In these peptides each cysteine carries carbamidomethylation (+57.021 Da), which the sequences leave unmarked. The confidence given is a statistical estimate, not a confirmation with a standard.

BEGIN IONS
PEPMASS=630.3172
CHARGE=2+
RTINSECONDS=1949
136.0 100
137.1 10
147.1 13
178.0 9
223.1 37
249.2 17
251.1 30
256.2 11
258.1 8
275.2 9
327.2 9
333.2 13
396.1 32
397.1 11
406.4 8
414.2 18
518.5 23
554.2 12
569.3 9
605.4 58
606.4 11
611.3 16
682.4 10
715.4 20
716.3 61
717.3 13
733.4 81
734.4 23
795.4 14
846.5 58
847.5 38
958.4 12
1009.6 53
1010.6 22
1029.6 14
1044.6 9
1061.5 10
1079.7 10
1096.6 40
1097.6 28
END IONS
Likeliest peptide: YSYLQSGQSVK, confident
Molecular formula: C56H86N14O19
Share of listed intensity explained: 70%
Bond coverage: 8 of 10
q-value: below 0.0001
Precursor neutral mass: 1258.620 Da
Residues the ladder does not order: G7-Q8, S9-V10
Annotation: 147.1 y1, 333.2 y3, 518.5 y5, 605.4 y6, 733.4 y7, 846.5 y8, 1009.6 y9, 1096.6 y10, 251.1 b2, 414.2 b3, 715.4 y7-H2O, 716.3 y7-NH3, 396.1 b3-H2O, 223.1 a2, 397.1 b3-H2O iso1, 606.4 y6 iso1, 717.3 y7-NH3 iso1, 734.4 y7 iso1, 847.5 y8 iso1, 1010.6 y9 iso1, 1097.6 y10 iso1

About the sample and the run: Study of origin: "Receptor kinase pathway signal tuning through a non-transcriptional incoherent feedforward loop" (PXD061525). The sample derives from Arabidopsis thaliana. Experimental condition: treatment: CLE45 peptide; material: roots; dose: 20 nM; time: 3 h treatment; extract: anti-GFP immunoprecipitate, gel lane 15-250 kDa. Cleavage enzyme: trypsin. The experiment used Orbitrap Fusion as its mass spectrometer. Fragment tolerance: 0.5 m/z.